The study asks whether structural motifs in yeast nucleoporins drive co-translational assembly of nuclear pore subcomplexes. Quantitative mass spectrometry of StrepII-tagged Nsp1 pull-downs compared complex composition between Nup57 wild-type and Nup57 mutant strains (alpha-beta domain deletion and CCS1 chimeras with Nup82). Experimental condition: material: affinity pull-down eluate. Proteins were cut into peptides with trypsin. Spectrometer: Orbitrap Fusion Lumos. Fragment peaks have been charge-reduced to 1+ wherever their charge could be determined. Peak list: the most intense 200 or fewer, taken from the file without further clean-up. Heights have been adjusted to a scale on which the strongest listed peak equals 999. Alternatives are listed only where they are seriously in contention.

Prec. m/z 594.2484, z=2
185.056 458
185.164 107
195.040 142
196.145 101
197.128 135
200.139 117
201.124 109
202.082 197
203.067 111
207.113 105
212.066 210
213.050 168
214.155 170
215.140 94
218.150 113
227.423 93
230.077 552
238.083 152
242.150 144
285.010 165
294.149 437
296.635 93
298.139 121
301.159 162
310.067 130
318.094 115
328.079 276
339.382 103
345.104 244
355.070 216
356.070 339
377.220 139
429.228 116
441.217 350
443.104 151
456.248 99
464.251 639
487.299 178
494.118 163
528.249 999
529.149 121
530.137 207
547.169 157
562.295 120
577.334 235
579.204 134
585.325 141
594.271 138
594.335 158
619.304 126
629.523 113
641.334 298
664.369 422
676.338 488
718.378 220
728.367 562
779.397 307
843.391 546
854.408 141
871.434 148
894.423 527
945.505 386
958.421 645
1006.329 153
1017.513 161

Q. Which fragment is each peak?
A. 294.149 y2+ +M[+15.9949]K, 441.217 y3+ +F, 528.249 y4+ +S, 641.334 y5+ +I, 728.367 y6+ +S, 843.391 y7+ +D, 958.421 y8+ +D, 230.077 b2+ +DN, 345.104 b3+ +D, 547.169 b5+ +DS, 377.220 y3-CH4SO+, 464.251 y4-CH4SO+, 577.334 y5-CH4SO+, 664.369 y6-CH4SO+, 779.397 y7-CH4SO+, 894.423 y8-CH4SO+, 212.066 b2-H2O+, 213.050 b2-NH3+, 328.079 b3-NH3+, 443.104 b4-NH3+, 529.149 b5-H2O+, 530.137 b5-NH3+, 202.082 a2+, 185.056 internal DS-H2O, 201.124 internal SI, 203.067 internal DS, 318.094 internal DDS

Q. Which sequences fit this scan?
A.
1. DNDDSISFM[+15.9949]K: secure, 99%

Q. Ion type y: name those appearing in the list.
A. y2, y3, y4, y5, y6, y7 and y8.

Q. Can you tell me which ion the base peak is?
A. The peak at m/z 528.249 comes from y4+, that is, the last 4 residues (SFMK), charge 1+.

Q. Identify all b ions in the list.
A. b2, b3 and b5.

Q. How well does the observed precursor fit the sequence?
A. The mass error is +0.9 ppm, as the calculated m/z is 594.2479.